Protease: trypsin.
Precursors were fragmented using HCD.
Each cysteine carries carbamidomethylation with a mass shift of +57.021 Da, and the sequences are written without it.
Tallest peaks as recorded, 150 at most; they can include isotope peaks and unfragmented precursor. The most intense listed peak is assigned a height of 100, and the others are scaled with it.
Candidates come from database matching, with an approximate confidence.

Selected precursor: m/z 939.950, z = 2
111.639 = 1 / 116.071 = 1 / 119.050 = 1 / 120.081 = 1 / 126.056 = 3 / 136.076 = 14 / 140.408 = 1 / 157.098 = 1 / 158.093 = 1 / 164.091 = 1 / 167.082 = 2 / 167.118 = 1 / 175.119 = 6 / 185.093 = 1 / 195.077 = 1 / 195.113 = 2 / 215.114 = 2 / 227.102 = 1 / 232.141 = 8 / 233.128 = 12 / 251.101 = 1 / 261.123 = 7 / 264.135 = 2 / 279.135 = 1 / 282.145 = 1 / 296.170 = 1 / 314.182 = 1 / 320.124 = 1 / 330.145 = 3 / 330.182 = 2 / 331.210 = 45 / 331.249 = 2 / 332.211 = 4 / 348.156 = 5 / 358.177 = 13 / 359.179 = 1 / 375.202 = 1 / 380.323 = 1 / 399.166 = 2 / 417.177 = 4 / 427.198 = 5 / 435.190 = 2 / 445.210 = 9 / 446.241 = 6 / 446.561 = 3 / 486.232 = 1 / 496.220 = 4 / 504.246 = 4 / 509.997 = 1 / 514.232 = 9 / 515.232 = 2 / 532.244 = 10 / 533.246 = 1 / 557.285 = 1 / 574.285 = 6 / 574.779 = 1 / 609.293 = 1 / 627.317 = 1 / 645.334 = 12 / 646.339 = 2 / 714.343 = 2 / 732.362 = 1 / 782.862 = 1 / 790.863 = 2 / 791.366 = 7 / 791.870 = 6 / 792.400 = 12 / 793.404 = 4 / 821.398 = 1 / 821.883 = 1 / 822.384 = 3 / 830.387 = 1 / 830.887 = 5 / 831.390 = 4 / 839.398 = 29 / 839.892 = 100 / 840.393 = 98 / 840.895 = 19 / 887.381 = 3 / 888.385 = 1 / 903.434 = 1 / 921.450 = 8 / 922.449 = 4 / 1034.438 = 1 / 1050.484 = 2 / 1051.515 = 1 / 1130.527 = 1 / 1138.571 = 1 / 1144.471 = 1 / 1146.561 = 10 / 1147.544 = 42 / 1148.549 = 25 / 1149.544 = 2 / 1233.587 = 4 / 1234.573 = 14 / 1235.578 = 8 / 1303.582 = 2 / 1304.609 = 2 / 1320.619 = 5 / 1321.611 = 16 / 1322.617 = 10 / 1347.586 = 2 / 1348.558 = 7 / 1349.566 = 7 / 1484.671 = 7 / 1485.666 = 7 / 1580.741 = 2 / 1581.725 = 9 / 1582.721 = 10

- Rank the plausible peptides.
  LSPPYSSPQ(+0.98)EFAQDVGR 0.99

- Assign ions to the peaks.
  y15(2+) 839.89
y15(2+) iso1 840.39
y3 331.21
y10 1147.54
y10 iso1 1148.55
y15(2+) iso2 840.90
y12 1321.61
b11 1234.57
imm. Y 136.08
internal PPY 358.18
internal PY-CO 233.13
y7 792.40
b6 645.33
internal PPYSS 532.24
y12 iso1 1322.62
y14 iso1 1582.72
internal SPPY 445.21
y14 1581.73
y8 921.45
y2 232.14
b11 iso1 1235.58
internal PY 261.12
y14(2+) 791.37
y13 1484.67
y13 iso1 1485.67
y5 574.29
y4 446.24
y14(2+) iso1 791.87
y1 175.12
internal PYS 348.16
y15-H2O(2+) 830.89
y15-H2O(2+) iso1 831.39
y8 iso1 922.45
y3 iso1 332.21
y7 iso1 793.40
internal PYS-H2O 330.15
b6 iso1 646.34
y9 1050.48
y12-H2O 1303.58
internal PP 195.11
internal SP-H2O 167.08
b7-H2O 714.34
internal PYSS 435.19
y10 iso2 1149.54
y2-NH3 215.11
internal SPP-H2O 264.14
b6-H2O 627.32
y3-NH3 314.18
y8-H2O 903.43
internal VG 157.10
b7 732.36
internal PPY iso1 359.18
internal PP-CO 167.12
y14-NH3(2+) 782.86
internal PPYSS iso1 533.25
y10-NH3 1130.53
y1-NH3 158.09
internal SPP 282.15
imm. F 120.08
internal SP 185.09
internal PQ(+0.98) 227.10

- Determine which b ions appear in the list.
  b6, b7 and b11.

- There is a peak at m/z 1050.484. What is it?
  mz=1050.484; ion=y9; description=the last 9 residues (QEFAQDVGR), charge 1+